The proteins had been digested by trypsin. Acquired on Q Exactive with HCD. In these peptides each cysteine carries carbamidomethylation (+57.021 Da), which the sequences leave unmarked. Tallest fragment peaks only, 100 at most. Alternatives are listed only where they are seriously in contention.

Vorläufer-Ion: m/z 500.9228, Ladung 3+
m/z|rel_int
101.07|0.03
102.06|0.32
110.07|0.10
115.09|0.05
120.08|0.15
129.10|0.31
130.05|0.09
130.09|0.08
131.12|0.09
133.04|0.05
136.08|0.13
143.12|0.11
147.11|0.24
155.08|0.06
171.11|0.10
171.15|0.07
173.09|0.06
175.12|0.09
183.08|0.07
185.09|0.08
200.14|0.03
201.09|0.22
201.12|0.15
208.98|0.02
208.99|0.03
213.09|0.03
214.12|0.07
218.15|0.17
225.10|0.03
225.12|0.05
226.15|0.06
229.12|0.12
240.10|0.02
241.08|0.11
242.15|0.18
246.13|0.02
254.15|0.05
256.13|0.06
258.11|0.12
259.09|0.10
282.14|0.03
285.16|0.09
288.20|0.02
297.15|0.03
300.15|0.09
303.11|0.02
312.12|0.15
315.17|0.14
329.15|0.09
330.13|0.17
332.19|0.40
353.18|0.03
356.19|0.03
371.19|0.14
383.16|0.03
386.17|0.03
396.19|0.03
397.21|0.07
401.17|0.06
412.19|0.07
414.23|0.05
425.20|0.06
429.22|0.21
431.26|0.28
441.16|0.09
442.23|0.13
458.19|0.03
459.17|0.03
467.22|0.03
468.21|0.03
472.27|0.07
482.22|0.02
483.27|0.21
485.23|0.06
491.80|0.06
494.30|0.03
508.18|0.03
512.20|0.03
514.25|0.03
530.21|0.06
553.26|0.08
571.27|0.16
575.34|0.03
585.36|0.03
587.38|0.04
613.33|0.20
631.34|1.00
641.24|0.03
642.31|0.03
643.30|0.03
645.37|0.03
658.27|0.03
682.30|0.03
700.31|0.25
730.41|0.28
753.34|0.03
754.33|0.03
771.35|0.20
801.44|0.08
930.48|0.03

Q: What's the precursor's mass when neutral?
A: 1499.747 Da, i.e. (m/z − 1.00728) × 3.

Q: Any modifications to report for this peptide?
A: None to report.

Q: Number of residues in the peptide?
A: Length: 14 residues.

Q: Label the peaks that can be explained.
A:
631.34 y6
332.19 y3
102.06 immonium E
129.10 y1-H2O
431.26 y4
730.41 y7
700.31 b6
147.11 y1
201.09 int. EA
771.35 b7
613.33 y6-H2O
242.15 b2
218.15 y2
330.13 int. EAE
571.27 b5
312.12 int. EAE-H2O
201.12 y2-NH3
371.19 b3
315.17 y3-NH3
442.23 b4
258.11 int. QE
229.12 int. VE
143.12 int. AV-CO
241.08 int. EE-H2O
171.11 int. AV
259.09 int. EE
285.16 int. AVN
300.15 int. EAV
329.15 int. QEA
130.09 y1-NH3
801.44 y8
553.26 b5-H2O
183.08 int. EA-H2O
214.12 int. VN
173.09 int. EA-CO
401.17 int. AEEA
425.20 b4-NH3
414.23 y4-NH3
225.12 b2-NH3
282.14 int. EAV-H2O
754.33 b7-NH3
458.19 int. QEAE
682.30 b6-H2O
200.14 y2-H2O
356.19 int. AVNA
353.18 b3-H2O
753.34 b7-H2O
459.17 int. EAEE
930.48 y9
101.07 immonium Q
240.10 int. QE-H2O

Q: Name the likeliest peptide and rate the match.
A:
- LQEAEEAVEAVNAK	99%

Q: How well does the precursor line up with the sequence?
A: Expected m/z 500.9229; deviation -0.1 ppm.